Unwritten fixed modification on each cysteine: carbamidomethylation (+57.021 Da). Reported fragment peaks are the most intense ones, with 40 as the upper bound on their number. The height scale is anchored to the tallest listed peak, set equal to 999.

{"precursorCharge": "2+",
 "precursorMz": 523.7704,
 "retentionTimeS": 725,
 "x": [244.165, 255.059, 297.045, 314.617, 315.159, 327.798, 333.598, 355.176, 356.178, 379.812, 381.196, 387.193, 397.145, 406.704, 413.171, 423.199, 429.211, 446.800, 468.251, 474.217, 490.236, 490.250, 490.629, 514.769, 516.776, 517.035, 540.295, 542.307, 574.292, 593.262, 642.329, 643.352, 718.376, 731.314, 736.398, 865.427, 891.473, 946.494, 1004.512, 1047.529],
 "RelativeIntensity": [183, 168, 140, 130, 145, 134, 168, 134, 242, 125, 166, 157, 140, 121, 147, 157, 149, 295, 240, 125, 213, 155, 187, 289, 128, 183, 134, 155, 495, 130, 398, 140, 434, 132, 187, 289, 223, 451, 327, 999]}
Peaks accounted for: y5 at 468.251; b10 at 891.473; b5-H2O at 490.236; prec-H2O 2+ at 514.769
Candidates, best first:
1. TPATHAAALGH (prob. 35%)
Neutral mass: 1045.526 Da

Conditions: Source organism: Caulobacter vibrioides NA1000. Digestion of the proteins employed trypsin. These spectra were measured on timsTOF Pro.